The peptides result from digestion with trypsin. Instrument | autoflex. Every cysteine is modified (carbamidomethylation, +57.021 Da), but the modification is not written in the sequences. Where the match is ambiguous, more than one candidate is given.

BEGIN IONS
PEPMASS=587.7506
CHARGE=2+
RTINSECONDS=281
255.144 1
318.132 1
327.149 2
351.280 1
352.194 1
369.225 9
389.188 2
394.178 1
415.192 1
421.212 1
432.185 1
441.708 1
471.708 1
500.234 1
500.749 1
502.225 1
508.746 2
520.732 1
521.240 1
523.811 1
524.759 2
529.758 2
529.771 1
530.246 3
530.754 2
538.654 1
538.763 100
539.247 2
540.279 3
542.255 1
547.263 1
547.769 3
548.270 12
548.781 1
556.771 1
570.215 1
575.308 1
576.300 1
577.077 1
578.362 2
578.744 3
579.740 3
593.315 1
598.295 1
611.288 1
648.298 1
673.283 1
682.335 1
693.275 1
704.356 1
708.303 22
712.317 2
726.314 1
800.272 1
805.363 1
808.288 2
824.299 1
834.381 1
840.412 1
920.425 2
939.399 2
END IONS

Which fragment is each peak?
369.225 (y3) | 673.283 (y5) | 502.225 (b4) | 255.144 (y2-NH3) | 352.194 (y3-NH3) | 575.308 (y5-H3PO4) | 704.356 (y6-H3PO4) | 920.425 (y8-H3PO4) | 708.303 (b6-H3PO4) | 805.363 (b7-H3PO4) | 538.763 (precursor-H3PO4^2) | 578.744 (precursor-H2O^2)

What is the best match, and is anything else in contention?
RSEEHS(ph)PPR
Confidence: 0.99

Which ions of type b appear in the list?
b4.

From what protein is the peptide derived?
RNA-binding protein 12B (RBM12B, Q8IXT5), residues 249 to 257.

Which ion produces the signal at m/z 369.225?
Peak at m/z 369.225, assigned y3: the last 3 residues (PPR), charge 1+.

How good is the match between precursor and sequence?
By calculation the m/z is 587.7537, which means an error of -5.2 ppm.